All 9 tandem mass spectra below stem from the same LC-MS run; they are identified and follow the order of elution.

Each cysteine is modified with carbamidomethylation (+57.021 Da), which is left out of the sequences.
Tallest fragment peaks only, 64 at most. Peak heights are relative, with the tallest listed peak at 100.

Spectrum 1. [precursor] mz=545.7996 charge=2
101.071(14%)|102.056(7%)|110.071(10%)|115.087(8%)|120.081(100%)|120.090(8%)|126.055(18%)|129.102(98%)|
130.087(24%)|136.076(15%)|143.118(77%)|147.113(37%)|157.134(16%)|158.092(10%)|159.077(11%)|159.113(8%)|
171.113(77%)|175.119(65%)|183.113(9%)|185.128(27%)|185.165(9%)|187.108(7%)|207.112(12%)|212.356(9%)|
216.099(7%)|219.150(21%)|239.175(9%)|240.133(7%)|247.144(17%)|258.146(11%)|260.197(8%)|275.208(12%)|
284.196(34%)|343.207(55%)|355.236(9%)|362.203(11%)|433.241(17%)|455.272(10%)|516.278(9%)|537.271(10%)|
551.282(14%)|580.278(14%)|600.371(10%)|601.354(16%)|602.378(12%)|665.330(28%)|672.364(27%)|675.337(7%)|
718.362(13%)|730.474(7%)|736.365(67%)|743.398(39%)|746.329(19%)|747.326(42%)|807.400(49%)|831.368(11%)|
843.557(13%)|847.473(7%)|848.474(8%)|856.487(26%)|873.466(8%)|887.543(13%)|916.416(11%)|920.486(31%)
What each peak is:
129.102  y1-H2O
143.118  a2
171.113  b2
736.365  y7
807.400  y8
147.113  y1
284.196  b3
920.486  y9
665.330  y6
672.364  y7-CH4SO
856.487  y9-CH4SO
130.087  y1-NH3
551.282  y5
718.362  y7-H2O
355.236  b4
260.197  y2
Peptide: AVLAANGSM(ox)LK
Posterior probability: 0.99
Chemical formula: C46H83N13O15S | Calculated monoisotopic mass: 1089.5852 Da | Explained intensity: 44% | Neutral mass: 1089.585 Da | Stretches of unproven order: A1-V2, G7-M9

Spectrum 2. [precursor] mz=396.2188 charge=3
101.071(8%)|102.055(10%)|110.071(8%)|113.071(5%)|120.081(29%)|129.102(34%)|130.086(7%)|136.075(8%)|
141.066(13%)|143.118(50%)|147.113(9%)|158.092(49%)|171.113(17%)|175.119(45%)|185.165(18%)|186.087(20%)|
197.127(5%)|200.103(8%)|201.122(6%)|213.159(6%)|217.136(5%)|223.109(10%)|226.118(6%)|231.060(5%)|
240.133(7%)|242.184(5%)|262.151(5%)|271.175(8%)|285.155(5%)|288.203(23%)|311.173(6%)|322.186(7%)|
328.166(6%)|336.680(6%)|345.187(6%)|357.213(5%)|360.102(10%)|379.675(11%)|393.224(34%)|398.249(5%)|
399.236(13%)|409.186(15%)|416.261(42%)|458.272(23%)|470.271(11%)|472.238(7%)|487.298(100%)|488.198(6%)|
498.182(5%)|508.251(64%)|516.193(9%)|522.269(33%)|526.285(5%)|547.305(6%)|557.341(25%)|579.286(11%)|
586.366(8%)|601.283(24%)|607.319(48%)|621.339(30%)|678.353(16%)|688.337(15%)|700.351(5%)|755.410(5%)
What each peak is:
487.298  y4
158.092  y1-NH3
175.119  y1
416.261  y3
601.283  b5
288.203  y2
399.236  y3-NH3
470.271  y4-NH3
102.055  imm(E)
360.102  int(DDE)
271.175  y2-NH3
101.071  imm(Q)
586.366  y5
472.238  b4
488.198  int(KDDE)
700.351  b6
242.184  b2
398.249  y3-H2O
357.213  b3
Peptide: LKDDEVAQLR
Posterior probability: 0.99
Chemical formula: C50H87N15O18 | Calculated monoisotopic mass: 1185.6354 Da | Explained intensity: 36% | Source protein: L-lactate dehydrogenase B chain (Ldhb, P16125) | Neutral mass: 1185.635 Da | Stretches of unproven order: L1-K2

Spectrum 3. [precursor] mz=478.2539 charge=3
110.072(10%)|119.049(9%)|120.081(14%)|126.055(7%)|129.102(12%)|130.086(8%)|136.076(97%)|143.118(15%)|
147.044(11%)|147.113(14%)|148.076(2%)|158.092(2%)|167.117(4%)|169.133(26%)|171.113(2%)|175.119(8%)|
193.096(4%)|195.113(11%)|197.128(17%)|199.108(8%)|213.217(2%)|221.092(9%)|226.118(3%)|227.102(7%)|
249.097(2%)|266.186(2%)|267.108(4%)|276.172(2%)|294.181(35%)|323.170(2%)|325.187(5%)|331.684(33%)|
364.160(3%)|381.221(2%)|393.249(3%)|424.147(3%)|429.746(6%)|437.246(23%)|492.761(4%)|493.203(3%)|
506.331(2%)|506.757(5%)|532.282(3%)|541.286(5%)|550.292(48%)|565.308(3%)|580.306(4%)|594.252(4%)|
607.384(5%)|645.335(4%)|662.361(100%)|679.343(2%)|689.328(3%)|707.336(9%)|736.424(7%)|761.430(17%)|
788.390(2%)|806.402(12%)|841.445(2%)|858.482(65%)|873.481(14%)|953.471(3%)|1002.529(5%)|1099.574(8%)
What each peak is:
136.076  imm(Y)
550.292  y9++
294.181  y2
437.246  y7++
197.128  y3++
143.118  int(GI-CO)
147.113  y1
120.081  imm(F)
873.481  y7
129.102  y1-H2O
110.072  imm(H)
221.092  b2
707.336  int(PEHETL)
199.108  int(PE-CO)
130.086  y1-NH3
1099.574  y9
736.424  y6
227.102  int(PE)
607.384  y5
1002.529  y8
541.286  y9-H2O++
594.252  int(PEHET)
193.096  a2
267.108  int(EH)
492.761  y8-H2O++
393.249  y3
493.203  int(PEHE)
364.160  int(PEH)
249.097  int(EH-H2O)
506.331  y4
276.172  y2-H2O
171.113  int(GI)
Peptide: YGIPEHETLVFK
Posterior probability: 0.99
Chemical formula: C68H101N15O19 | Calculated monoisotopic mass: 1431.7398 Da | Explained intensity: 52% | Source protein: 2-acylglycerol O-acyltransferase 1 (Mogat1, Q91ZV4) | Neutral mass: 1431.740 Da | Stretches of unproven order: Y1-G2

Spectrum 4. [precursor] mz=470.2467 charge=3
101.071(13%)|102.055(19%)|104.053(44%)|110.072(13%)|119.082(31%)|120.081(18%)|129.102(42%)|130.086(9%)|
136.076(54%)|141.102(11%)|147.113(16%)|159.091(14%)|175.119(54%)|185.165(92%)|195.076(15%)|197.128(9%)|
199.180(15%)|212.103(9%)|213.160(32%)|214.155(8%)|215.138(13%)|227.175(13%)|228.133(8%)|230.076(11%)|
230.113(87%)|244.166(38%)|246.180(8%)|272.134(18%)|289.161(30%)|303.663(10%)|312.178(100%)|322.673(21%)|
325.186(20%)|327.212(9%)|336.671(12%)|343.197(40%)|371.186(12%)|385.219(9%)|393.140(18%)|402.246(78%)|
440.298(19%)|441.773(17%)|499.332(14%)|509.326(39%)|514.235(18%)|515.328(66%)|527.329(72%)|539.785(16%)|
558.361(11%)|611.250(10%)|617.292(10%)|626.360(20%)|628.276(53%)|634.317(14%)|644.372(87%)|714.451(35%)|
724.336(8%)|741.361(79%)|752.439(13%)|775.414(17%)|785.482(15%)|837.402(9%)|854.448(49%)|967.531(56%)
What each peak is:
644.372  y5
402.246  y3
515.328  y4
136.076  imm(Y)
175.119  y1
104.053  imm(M)
289.161  y2
626.360  y5-H2O
102.055  imm(E)
393.140  int(DNY)
272.134  y2-NH3
775.414  y6
634.317  b5
617.292  b5-NH3
385.219  y3-NH3
Peptide: LKDNYMEILNR
Posterior probability: 0.99
Chemical formula: C61H101N17O19S | Calculated monoisotopic mass: 1407.7180 Da | Explained intensity: 30% | Neutral mass: 1407.718 Da | Stretches of unproven order: L1-Y5
Likely co-fragmented peptide: VLTQLLLNSDHR [z=3] - b2 213.160, y2 312.178, y4 514.235, y5 628.276, y6 741.361, y7 854.448, y8 967.531

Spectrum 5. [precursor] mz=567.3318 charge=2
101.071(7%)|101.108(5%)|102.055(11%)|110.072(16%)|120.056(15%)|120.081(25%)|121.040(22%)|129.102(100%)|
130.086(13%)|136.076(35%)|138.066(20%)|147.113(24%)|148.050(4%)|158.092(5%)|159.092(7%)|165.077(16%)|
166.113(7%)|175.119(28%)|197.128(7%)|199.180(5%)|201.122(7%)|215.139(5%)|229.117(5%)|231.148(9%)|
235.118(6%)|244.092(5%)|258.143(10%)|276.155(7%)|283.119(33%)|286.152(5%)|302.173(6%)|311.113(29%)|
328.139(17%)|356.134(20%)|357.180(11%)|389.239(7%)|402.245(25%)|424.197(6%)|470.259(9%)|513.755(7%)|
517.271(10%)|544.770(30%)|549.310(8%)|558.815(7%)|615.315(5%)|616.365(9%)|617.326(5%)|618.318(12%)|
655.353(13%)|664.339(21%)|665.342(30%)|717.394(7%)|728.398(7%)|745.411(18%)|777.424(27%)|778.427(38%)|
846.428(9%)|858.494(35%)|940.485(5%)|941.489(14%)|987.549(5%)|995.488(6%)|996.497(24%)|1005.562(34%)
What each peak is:
129.102  y1-H2O
1005.562  y8
120.081  imm(F)
147.113  y1
130.086  y1-NH3
102.055  imm(E)
258.143  y2-H2O
470.259  int(LENL)
616.365  y5
276.155  y2
389.239  y3
728.398  b6-NH3
558.815  parent-NH3++
987.549  b8
615.315  b5-NH3
101.108  a1
Peptide: KFLENLLEK
Posterior probability: 0.99
Chemical formula: C53H88N12O15 | Calculated monoisotopic mass: 1132.6492 Da | Explained intensity: 28% | Source protein: DnaJ heat shock protein family (Hsp40) member C13 (Dnajc13, D4AFX7) | Neutral mass: 1132.649 Da | Stretches of unproven order: F2-E4, N5-L6

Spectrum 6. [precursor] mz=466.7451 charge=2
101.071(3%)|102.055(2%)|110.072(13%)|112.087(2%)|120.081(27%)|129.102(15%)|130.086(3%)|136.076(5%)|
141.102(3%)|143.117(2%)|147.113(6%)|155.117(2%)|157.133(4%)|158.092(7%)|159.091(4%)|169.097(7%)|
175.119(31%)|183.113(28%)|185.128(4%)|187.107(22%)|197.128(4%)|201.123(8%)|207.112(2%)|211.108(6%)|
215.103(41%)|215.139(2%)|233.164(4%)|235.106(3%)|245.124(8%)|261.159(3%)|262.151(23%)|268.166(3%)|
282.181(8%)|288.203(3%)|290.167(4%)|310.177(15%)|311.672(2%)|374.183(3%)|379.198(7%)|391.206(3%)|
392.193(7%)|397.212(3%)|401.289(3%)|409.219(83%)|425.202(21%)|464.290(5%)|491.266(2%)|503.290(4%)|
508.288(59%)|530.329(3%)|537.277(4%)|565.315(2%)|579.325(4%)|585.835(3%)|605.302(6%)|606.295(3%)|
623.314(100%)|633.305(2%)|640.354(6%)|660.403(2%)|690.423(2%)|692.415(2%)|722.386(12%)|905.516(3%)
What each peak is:
623.314  y5
409.219  y3
508.288  y4
215.103  int(VD)
175.119  y1
183.113  a2
120.081  imm(F)
262.151  y2
187.107  int(VD-CO)
425.202  b4
310.177  b3
722.386  y6
245.124  y2-NH3
282.181  a3
158.092  y1-NH3
392.193  y3-NH3
211.108  b2
605.302  y5-H2O
391.206  y3-H2O
101.071  imm(Q)
606.295  y5-NH3
235.106  int(FS)
207.112  int(FS-CO)
112.087  imm(R-NH3)
491.266  y4-NH3
Peptide: (pyro)-QVVDVFSR
Posterior probability: 0.99
Chemical formula: C42H65N11O13 | Calculated monoisotopic mass: 931.4763 Da | Explained intensity: 76% | Source protein: N-acetyltransferase 8 (Nat8, Q9JIY7) | Neutral mass: 931.476 Da | Stretches of unproven order: Q1-V2

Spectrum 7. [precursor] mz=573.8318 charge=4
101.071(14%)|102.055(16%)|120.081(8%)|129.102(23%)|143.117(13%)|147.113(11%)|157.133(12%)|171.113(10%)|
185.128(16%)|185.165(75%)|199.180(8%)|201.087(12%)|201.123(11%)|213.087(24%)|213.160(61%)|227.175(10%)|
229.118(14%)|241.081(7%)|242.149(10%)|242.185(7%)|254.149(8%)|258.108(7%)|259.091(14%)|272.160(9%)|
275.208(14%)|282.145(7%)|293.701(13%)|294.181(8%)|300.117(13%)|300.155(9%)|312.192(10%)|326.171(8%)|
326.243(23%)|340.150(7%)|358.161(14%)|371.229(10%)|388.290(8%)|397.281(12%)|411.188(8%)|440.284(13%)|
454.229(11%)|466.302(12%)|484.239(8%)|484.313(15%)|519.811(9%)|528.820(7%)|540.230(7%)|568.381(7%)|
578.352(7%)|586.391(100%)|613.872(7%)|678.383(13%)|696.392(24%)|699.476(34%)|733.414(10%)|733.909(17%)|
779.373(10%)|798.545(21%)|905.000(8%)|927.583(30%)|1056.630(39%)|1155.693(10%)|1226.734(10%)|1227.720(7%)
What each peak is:
586.391  y5
185.165  a2
213.160  b2
1056.630  y9
699.476  y6
927.583  y8
213.087  int(PD)
696.392  b7
326.243  b3
129.102  y1-H2O
798.545  y7
733.909  y13-NH3++
102.055  imm(E)
185.128  int(LA)
484.313  b5
229.118  int(DL)
275.208  y2
358.161  int(VEE)
259.091  int(EE)
101.071  imm(Q)
440.284  int(PTLK)
143.117  int(AV-CO)
293.701  y5++
300.117  int(SPD)
466.302  b5-H2O
201.087  int(EA)
397.281  b4
157.133  int(LA-CO)
147.113  y1
201.123  int(DL-CO)
454.229  int(PDLQ)
1226.734  y11
242.149  int(LQ)
312.192  int(LPT)
171.113  int(AV)
227.175  int(LL)
733.414  y13-H2O++
1155.693  y10
519.811  y9-H2O++
272.160  int(LAS)
300.155  int(EAV)
199.180  int(LL-CO)
326.171  int(PDL)
294.181  int(LPT-H2O)
905.000  y16++
254.149  int(LAS-H2O)
388.290  y3
258.108  int(QE)
241.081  int(EE-H2O)
613.872  y11++
242.185  int(LK)
568.381  y5-H2O
340.150  int(VEE-H2O)
528.820  y9++
282.145  int(EAV-H2O)
578.352  y10++
Peptide: VLLASPDLQEAVEEVLPTLKK
Posterior probability: 0.99
Chemical formula: C104H178N24O33 | Calculated monoisotopic mass: 2291.2988 Da | Explained intensity: 93% | Source protein: Long-chain fatty acid transport protein 2 (Slc27a2, O35488) | Neutral mass: 2291.298 Da | Stretches of unproven order: V1-L2, P6-D7, L8-E10, P17-T18

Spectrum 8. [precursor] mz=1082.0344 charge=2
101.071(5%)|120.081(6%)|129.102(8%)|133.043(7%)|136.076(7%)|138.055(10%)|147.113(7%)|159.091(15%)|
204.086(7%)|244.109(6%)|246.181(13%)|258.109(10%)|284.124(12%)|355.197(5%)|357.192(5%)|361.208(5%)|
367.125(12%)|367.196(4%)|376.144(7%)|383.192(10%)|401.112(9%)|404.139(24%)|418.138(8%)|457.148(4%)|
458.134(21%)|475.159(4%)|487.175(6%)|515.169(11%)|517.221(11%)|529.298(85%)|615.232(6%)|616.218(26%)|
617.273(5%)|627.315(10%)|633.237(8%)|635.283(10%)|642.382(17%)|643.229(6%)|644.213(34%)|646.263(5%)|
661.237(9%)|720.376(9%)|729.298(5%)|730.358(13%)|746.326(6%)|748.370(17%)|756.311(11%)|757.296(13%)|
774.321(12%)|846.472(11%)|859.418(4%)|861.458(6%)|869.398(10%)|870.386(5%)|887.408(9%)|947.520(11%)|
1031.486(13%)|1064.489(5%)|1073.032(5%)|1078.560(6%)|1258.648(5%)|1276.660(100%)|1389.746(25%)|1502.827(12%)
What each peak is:
1276.660  y12
529.298  y5
644.213  b5-NH3
1389.746  y13
404.139  int(CGW)
458.134  b4-NH3
642.382  y6
159.091  imm(W)
757.296  b6-NH3
246.181  y2
1502.827  y14
774.321  b6
284.124  int(PAD)
846.472  y8
517.221  int(CGWL)
947.520  y9
756.311  b6-H2O
869.398  b7-H2O
383.192  int(PADV)
635.283  int(PTMTGF)
258.109  b2
887.408  b7
661.237  b5
401.112  b3-NH3
129.102  y1-H2O
418.138  b3
133.043  imm(C(cam))
147.113  y1
643.229  b5-H2O
120.081  imm(F)
746.326  a6
1078.560  y10
244.109  int(GW)
101.071  a1
357.192  int(GWL)
1073.032  parent-H2O++
1258.648  y12-H2O
361.208  y3
870.386  b7-NH3
475.159  b4
457.148  b4-H2O
859.418  a7
Peptide: QECGWLLPTMTGFLPADVK
Posterior probability: 0.99
Chemical formula: C98H151N23O28S2 | Calculated monoisotopic mass: 2162.0540 Da | Explained intensity: 75% | Source protein: Carboxylesterase 1F (Ces1f, Q91WU0) | Neutral mass: 2162.054 Da | Stretches of unproven order: Q1-E2, P8-T9, G12-F13, P15-A16

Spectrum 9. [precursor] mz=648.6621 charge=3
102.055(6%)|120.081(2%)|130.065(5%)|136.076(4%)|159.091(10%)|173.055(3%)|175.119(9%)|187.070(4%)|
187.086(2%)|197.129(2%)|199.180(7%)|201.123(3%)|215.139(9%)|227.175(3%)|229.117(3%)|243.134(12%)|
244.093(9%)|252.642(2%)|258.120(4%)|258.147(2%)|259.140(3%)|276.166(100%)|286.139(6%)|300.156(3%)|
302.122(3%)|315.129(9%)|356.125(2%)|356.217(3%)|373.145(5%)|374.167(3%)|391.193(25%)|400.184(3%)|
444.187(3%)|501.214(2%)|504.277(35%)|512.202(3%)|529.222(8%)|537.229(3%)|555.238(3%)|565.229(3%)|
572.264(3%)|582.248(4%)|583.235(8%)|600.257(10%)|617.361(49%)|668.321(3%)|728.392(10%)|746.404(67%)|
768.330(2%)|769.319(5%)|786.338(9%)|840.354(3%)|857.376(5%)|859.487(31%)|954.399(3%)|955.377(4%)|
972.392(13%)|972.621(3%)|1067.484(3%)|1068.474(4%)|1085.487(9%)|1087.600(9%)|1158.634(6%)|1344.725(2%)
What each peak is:
276.166  y2
746.404  y6
617.361  y5
504.277  y4
859.487  y7
391.193  y3
243.134  int(LE)
159.091  imm(W)
728.392  y6-H2O
600.257  b6
1085.487  b10
175.119  y1
1087.600  y9
786.338  b7
315.129  int(NEA)
244.093  int(NE)
215.139  int(LE-CO)
529.222  b5
583.235  b6-NH3
199.180  int(LL-CO)
102.055  imm(E)
1158.634  y10
286.139  b3
857.376  b8
769.319  b7-NH3
187.070  int(AD)
955.377  b9-NH3
582.248  b6-H2O
229.117  int(DL)
259.140  y2-NH3
512.202  b5-NH3
201.123  int(DL-CO)
840.354  b8-NH3
374.167  y3-NH3
444.187  int(AWAD)
400.184  b4
356.217  int(LLE)
227.175  int(LL)
1067.484  b10-H2O
300.156  int(ADL)
954.399  b9-H2O
572.264  a6
173.055  b2
258.147  a3
1344.725  y11
768.330  b7-H2O
252.642  y4++
Peptide: DGLNEAWADLLELIDTR
Posterior probability: 0.99
Chemical formula: C85H134N22O30 | Calculated monoisotopic mass: 1942.9636 Da | Explained intensity: 89% | Source protein: Spectrin beta chain, non-erythrocytic 1 (Sptbn1, Q62261) | Neutral mass: 1942.964 Da | Stretches of unproven order: D1-G2, D9-L10

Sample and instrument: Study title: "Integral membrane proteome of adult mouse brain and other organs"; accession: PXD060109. The sample was taken from Mus musculus. Experimental condition: genotype: wild type; material: kidney; extract: integral membrane fraction (carbonate-extracted); time: adult. The peptides result from digestion with trypsin.